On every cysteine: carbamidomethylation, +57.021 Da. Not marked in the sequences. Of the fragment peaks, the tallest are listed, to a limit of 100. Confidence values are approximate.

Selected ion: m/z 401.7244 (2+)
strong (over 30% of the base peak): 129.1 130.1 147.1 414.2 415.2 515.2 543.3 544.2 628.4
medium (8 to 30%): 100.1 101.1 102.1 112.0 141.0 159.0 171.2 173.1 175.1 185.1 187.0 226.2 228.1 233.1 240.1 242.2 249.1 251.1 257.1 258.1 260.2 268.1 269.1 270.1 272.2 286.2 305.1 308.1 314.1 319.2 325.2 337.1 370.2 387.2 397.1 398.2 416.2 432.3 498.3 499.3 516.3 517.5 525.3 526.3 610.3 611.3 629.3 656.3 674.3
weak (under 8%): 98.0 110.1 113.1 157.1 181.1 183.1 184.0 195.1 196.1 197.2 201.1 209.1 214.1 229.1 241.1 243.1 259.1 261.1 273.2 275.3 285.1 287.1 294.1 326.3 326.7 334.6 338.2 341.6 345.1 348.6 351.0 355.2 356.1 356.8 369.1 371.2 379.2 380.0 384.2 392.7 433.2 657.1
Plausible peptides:
1. ERAGELK: fairly confident
Mods: none
Formula: C33H59N11O12
Precursor error: -0.3 ppm
Measured neutral mass: 801.434 Da
Order taken from the database: E1-R2, A3-G4
Fragment matches: 129.1 (y1-H2O); 543.3 (b5); 147.1 (y1); 544.2 (b5 M+1); 414.2 (b4); 269.1 (b2-NH3); 286.2 (b2); 525.3 (b5-H2O); 258.1 (a2); 260.2 (y2); 656.3 (b6); 268.1 (b2-H2O); 242.2 (y2-H2O)

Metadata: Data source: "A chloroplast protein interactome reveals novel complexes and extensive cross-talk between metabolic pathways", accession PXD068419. The specimen is from Chlamydomonas reinhardtii. Sample conditions: material: cells; genotype: expressing Venus-3xFLAG-tagged chloroplast protein; treatment: anti-FLAG affinity purification; medium: TP medium, air bubbling, 150 umol photons m-2 s-1 light; extract: FLAG pull-down eluate, in-gel tryptic digest. Proteolysis was carried out with trypsin. The instrument in this experiment was Orbitrap Fusion Lumos. MS2 resolution: low (0.5 m/z tolerance).